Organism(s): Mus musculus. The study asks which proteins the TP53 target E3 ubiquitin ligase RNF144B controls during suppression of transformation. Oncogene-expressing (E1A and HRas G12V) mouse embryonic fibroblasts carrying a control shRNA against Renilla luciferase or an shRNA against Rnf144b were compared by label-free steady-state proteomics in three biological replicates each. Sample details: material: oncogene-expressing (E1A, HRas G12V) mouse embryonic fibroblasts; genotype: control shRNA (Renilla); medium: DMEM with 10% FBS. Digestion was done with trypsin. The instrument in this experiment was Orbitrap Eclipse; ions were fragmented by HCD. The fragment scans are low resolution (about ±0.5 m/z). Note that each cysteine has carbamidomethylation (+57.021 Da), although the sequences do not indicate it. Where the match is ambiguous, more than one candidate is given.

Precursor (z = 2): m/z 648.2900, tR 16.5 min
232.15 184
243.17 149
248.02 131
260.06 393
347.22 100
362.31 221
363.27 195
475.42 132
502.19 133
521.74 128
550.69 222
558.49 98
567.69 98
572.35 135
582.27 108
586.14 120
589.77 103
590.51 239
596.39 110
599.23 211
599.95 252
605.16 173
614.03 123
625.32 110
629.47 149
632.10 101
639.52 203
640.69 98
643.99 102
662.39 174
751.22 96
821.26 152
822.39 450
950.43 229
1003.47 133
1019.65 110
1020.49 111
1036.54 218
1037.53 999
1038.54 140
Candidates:
#1 VCSQCADINTK [high]
Modifications: only the fixed ones | Calculated monoisotopic mass: 1294.5646 Da | Explained intensity: 29% | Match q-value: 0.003 | Protein: RNA-binding protein Ro60 (RO60, O08848) | Residues: 98-108 | Species: Mus musculus | Observed mass: 1294.565 Da
Ions assigned:
232.15 → a2
248.02 → y2
260.06 → b2
347.22 → b3
362.31 → y3
475.42 → y4 or b4
572.35 → y5-H2O
590.51 → y5
639.52 → precursor-H2O²⁺
821.26 → b7 or y7
1036.54 → y9